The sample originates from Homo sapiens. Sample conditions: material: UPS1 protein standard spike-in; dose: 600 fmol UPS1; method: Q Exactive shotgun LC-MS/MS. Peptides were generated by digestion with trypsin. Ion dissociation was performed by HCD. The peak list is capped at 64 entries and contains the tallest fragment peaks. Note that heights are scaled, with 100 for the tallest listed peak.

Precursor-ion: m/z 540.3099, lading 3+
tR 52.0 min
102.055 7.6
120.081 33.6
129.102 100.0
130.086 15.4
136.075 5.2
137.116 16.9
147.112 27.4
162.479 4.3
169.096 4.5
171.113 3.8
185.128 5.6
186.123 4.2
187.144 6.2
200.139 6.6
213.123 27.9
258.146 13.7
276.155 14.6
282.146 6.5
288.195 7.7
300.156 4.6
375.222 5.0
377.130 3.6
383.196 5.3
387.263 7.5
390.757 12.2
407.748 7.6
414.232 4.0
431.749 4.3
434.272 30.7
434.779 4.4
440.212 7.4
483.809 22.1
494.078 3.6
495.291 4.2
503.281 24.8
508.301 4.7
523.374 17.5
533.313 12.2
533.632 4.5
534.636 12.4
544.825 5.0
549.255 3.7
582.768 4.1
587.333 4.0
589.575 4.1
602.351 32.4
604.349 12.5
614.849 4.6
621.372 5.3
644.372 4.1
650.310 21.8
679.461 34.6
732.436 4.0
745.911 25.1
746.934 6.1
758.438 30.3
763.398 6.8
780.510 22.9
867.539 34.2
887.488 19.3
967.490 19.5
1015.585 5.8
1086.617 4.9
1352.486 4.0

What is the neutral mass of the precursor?
1617.908 Da, calculated as (m/z − 1.00728) × 3.

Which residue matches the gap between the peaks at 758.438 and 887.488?
Between the peaks lies a gap of 129.050, matching glutamate (E), for which the residue mass is 129.043.

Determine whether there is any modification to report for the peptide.
No, none to report.

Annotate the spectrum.
147.112: y1 +K, 276.155: y2 +E, 375.222: y3 +V, 503.281: y5 +GA, 602.351: y6 +V, 758.438: y8 +GV, 887.488: y9 +E, 1015.585: y10 +K, 508.301: y10++, 1086.617: y11 +A, 745.911: y15++, 186.123: b2 +KG, 533.313: b5 +FSI, 604.349: b6 +A, 732.436: b7 +K, 587.333: b12++, 129.102: y1-H2O, 130.086: y1-NH3, 258.146: y2-H2O, 169.096: b2-NH3, 534.636: prec-NH3+++, 282.146: int. AVE-H2O, 300.156: int. AVE, 414.232: int. KEGV, 102.055: imm(E), 120.081: imm(F)

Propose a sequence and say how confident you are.
1. KGFSIAKEGVVGAVEK: 99%

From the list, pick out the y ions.
y1, y2, y3, y5, y6, y8, y9, y10, y11 and y15.

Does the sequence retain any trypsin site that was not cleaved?
The count is 2, after K1 and K7.

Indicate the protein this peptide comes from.
Gamma-synuclein (SNCG, O76070), residues 6 to 21.